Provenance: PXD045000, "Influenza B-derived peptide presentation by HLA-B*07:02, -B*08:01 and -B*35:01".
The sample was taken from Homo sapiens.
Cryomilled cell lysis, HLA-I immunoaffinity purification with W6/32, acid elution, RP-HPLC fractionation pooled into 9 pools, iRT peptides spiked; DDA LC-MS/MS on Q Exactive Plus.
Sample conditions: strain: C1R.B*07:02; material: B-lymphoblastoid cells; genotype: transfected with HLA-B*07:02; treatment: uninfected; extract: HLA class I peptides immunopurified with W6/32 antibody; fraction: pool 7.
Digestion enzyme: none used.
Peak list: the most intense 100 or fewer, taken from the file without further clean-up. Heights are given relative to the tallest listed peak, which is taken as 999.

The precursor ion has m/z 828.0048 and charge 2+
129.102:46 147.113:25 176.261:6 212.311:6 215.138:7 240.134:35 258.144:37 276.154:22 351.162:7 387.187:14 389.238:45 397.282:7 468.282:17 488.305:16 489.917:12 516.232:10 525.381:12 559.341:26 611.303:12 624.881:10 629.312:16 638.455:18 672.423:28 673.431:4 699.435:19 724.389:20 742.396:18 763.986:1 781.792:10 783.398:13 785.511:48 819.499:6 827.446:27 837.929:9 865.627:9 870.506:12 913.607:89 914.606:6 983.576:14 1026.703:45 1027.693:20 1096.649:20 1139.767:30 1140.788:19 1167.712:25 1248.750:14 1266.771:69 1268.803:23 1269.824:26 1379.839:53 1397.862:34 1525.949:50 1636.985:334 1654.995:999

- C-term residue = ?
  Lysine, i.e. K.

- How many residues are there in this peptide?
  Its length is 14 residues.

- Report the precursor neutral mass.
  Neutral mass: 1653.995 Da; formula: (m/z − 1.00728) × 2.

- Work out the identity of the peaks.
  147.113 → y1+ +K
276.154 → y2+ +E
389.238 → y3+ +L
488.305 → y4+ +V
559.341 → y5+ +A
672.423 → y6+ +I
785.511 → y7+ +L
913.607 → y8+ +K
1026.703 → y9+ +L
1139.767 → y10+ +L
1268.803 → y11+ +E
1397.862 → y12+ +E
699.435 → y12++
1525.949 → y13+ +K
258.144 → b2+ +EK
387.187 → b3+ +E
516.232 → b4+ +E
629.312 → b5+ +L
742.396 → b6+ +L
870.506 → b7+ +K
983.576 → b8+ +L
1096.649 → b9+ +I
1167.712 → b10+ +A
1266.771 → b11+ +V
1379.839 → b12+ +L
129.102 → y1-H2O+
240.134 → b2-H2O+
611.303 → b5-H2O+
724.389 → b6-H2O+
1248.750 → b11-H2O+
624.881 → b11-H2O++
819.499 → prec-NH3++
1654.995 → prec+
397.282 → internal-LIAV
673.431 → y6+ M+1
914.606 → y8+ M+1

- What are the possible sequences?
  1. EKEELLKLIAVLEK [99%]